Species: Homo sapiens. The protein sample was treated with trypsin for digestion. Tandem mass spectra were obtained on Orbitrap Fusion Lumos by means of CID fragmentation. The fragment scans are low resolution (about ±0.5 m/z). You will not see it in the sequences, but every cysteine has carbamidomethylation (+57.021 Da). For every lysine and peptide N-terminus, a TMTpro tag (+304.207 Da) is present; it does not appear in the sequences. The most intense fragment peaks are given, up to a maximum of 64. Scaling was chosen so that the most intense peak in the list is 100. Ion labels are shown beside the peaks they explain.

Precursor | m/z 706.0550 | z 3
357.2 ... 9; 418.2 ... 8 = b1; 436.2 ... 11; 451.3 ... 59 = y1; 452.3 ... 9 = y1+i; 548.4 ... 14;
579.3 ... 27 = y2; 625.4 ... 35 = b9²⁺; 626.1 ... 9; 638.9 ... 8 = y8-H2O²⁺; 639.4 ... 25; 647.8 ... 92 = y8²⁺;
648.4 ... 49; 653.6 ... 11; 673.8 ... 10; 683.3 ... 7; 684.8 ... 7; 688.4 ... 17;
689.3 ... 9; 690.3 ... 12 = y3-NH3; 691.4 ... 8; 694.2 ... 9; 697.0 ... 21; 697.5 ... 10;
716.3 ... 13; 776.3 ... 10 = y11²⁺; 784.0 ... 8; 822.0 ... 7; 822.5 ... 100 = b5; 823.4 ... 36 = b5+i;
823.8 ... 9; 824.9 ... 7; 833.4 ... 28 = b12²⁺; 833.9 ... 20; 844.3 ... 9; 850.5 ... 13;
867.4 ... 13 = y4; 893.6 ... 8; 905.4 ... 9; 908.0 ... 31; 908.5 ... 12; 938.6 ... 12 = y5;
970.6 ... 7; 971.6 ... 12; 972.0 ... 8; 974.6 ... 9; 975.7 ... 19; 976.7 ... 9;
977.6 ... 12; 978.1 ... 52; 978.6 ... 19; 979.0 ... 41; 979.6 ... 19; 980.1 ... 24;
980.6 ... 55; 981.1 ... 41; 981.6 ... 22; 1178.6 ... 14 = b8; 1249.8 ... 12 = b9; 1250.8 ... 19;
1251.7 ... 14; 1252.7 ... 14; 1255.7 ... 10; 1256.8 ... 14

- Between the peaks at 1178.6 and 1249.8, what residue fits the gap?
  A gap of 71.2 fits alanine (A), residue mass 71.0.

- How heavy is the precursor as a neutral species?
  The expression (m/z − 1.00728) × 3 evaluates to 2115.143 Da.

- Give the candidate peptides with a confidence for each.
  IFGSIPMQACQQK
Match confidence: high
Other possibilities: n/a

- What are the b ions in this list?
  b1, b5, b8, b9 and b12.

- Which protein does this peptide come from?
  Zinc finger CCHC domain-containing protein 8 (ZCCHC8, Q6NZY4), residues 384 to 396.

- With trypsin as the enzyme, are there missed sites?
  It has none.